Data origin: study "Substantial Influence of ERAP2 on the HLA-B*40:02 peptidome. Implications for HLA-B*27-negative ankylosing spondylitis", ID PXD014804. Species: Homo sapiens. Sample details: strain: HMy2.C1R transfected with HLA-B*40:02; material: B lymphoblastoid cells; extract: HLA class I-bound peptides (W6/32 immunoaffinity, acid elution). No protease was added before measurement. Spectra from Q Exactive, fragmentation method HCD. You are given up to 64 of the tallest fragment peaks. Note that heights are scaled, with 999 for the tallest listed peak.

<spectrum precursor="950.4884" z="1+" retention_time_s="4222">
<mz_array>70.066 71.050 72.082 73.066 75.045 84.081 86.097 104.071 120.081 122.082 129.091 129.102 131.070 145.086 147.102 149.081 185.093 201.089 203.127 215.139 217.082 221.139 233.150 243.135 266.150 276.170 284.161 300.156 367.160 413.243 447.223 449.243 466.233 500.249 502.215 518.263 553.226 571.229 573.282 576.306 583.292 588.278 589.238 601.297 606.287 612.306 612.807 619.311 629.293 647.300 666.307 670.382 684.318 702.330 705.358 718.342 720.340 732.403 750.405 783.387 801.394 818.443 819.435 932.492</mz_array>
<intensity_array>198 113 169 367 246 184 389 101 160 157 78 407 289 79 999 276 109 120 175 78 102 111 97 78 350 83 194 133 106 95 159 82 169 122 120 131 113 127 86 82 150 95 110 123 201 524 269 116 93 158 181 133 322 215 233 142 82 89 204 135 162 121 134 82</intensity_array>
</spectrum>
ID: AEPSVYATL, 90%
Chemical formula: C43H67N9O15 | Calculated monoisotopic mass: 949.4757 Da | Mass error: +5.7 ppm | Explained intensity: 19% | From protein: Leukocyte immunoglobulin-like receptor subfamily B member 4 (LILRB4, Q8NHJ6) | Organism: Homo sapiens | Measured neutral mass: 949.481 Da
Marked peaks: 70.07 (immonium P) | 72.08 (immonium V) | 86.10 (immonium L/I) | 201.09 (b(2)) | 215.14 (y(2)-H2O) | 233.15 (y(2)) | 367.16 (b(4)-H2O) | 449.24 (y(4)-H2O) | 466.23 (b(5)-H2O) | 619.31 (a(6)) | 629.29 (b(6)-H2O) | 647.30 (b(6)) | 718.34 (b(7)) | 750.41 (y(7))